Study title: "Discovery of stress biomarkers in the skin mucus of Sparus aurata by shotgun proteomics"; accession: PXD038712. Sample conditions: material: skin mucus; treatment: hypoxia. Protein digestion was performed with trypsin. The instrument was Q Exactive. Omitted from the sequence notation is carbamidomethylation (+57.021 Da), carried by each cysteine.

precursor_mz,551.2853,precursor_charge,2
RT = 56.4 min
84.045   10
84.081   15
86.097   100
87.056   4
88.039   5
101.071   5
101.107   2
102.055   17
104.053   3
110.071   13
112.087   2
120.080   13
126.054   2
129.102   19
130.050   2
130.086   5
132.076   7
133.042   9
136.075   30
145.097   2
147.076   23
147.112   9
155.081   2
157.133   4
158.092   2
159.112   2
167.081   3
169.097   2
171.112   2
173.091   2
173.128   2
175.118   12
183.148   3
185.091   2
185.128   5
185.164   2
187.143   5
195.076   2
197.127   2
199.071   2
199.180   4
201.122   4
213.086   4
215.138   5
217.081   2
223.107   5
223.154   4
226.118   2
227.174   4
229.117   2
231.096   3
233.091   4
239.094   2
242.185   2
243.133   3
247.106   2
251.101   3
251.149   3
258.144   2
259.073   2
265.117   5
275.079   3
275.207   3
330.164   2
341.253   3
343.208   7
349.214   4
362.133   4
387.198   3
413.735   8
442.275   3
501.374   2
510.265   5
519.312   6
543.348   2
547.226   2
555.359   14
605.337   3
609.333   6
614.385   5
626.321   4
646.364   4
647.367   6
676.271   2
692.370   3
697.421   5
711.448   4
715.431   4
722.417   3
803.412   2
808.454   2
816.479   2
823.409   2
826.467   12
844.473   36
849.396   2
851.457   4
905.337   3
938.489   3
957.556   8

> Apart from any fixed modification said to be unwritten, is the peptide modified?
No, nothing to report.

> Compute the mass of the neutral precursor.
It is 1100.556 Da, since (m/z − 1.00728) × 2 gives that value.

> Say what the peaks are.
175.118: y1 +R, 510.265: y4 +TAY, 609.333: y5 +V, 722.417: y6 +L, 851.457: y7 +E, 938.489: y8 +S, 251.101: b2 +YS, 158.092: y1-17, 233.091: b2-18, 362.133: b3-18, 223.107: a2, 330.164: internal-SEL, 84.045: imm. E-18, 86.097: imm. L/I, 102.055: imm. E, 112.087: imm. R-17, 136.075: imm. Y

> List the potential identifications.
1) YSELVTAYR, probability 90%
Likely also present: EM(ox)MSYVPAR, charge 2, m/z 550.25; its peaks: 343.208: y3, 442.275: y4, 605.337: y5, 692.370: y6, 823.409: y7